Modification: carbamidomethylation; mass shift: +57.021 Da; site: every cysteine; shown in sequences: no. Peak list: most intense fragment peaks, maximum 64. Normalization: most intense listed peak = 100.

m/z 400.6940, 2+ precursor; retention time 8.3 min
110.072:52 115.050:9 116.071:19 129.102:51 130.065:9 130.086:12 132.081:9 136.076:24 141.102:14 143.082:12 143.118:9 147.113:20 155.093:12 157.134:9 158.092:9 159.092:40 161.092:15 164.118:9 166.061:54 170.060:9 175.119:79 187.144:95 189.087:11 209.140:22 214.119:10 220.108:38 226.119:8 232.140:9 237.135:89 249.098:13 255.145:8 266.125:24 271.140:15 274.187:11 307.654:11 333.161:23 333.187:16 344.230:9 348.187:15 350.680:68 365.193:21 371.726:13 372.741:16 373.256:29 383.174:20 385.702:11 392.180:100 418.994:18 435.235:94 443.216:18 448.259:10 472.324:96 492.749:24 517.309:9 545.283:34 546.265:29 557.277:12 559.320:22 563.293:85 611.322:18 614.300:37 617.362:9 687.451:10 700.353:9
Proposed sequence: WGSHTGR
Probability: 0.95
Modified residues: none; Error: +1.1 ppm; Intensity explained: 21%; Cleavages seen: 5 of 6; Organism: Phaffia rhodozyma
Peak identities:
110.072 52 imm H
115.050 9 unassigned
116.071 19 unassigned
129.102 51 unassigned
130.065 9 unassigned
130.086 12 unassigned
132.081 9 unassigned
136.076 24 unassigned
141.102 14 unassigned
143.082 12 unassigned
143.118 9 unassigned
147.113 20 unassigned
155.093 12 unassigned
157.134 9 unassigned
158.092 9 y1-NH3
159.092 40 imm W
161.092 15 unassigned
164.118 9 unassigned
166.061 54 unassigned
170.060 9 unassigned
175.119 79 y1
187.144 95 unassigned
189.087 11 unassigned
209.140 22 unassigned
214.119 10 unassigned
220.108 38 unassigned
226.119 8 unassigned
232.140 9 y2
237.135 89 unassigned
249.098 13 unassigned
255.145 8 unassigned
266.125 24 unassigned
271.140 15 unassigned
274.187 11 unassigned
307.654 11 y6²⁺
333.161 23 unassigned
333.187 16 y3
344.230 9 unassigned
348.187 15 unassigned
350.680 68 unassigned
365.193 21 unassigned
371.726 13 unassigned
372.741 16 unassigned
373.256 29 unassigned
383.174 20 unassigned
385.702 11 unassigned
392.180 100 prec-NH3²⁺
418.994 18 unassigned
435.235 94 unassigned
443.216 18 unassigned
448.259 10 unassigned
472.324 96 unassigned
492.749 24 unassigned
517.309 9 unassigned
545.283 34 unassigned
546.265 29 unassigned
557.277 12 y5
559.320 22 unassigned
563.293 85 unassigned
611.322 18 unassigned
614.300 37 y6
617.362 9 unassigned
687.451 10 unassigned
700.353 9 unassigned

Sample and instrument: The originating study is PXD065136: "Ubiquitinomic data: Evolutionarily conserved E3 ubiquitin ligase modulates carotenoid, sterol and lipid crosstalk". Taxon: Phaffia rhodozyma. Proteins were extracted from 12 h cultures in urea buffer, alkylated with iodoacetamide, digested with trypsin and desalted on C18. K-ε-GG peptides were enriched by antibody. Analysis used nanoLC C18 on a Q Exactive HF-X in positive mode, DDA top20 with HCD. Experimental condition: strain: CBS 6938; genotype: wild type; material: cells; time: 12 h culture; extract: K-ε-GG ubiquitin remnant peptide enrichment. Proteolytic enzyme: trypsin. Measured on Q Exactive HF-X (HCD).